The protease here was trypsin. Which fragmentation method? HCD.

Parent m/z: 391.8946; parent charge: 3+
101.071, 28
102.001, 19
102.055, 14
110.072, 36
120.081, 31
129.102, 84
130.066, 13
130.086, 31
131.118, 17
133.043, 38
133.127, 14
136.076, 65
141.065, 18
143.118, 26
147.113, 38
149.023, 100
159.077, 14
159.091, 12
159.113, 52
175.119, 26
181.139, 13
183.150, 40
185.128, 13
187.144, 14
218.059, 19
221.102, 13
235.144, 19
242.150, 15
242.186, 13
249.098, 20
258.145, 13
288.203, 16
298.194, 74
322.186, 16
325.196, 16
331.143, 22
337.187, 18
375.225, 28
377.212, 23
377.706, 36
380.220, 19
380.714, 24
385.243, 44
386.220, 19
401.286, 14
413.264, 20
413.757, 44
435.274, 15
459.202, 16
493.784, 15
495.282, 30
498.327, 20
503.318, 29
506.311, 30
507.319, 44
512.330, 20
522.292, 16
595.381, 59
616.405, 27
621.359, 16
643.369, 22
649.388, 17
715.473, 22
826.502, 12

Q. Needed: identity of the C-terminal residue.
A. Lysine, symbol K.

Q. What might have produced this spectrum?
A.
1) C(+57.02)GLQVLKVEK (confidence 99%)

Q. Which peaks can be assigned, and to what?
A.
  147.113 y1
  375.225 y3
  503.318 y4
  616.405 y5
  715.473 y6
  507.319 y9^2
  218.059 b2
  331.143 b3
  459.202 b4
  129.102 y1-18
  130.086 y1-17
  258.145 y2-18
  130.066 y2-17^2
  826.502 y7-17
  413.264 y7-18^2
  413.757 y7-17^2
  133.043 a1
  386.220 prec-17^3
  101.071 imm. Q
  102.055 imm. E

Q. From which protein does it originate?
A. Protein mono-ADP-ribosyltransferase PARP9 (PARP9, Q8IXQ6), residues 664 to 673.

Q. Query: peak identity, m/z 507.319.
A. The peak at m/z 507.319 is the ion y9^2, which here means the last 9 residues (GLQVLKVEK), charge 2+.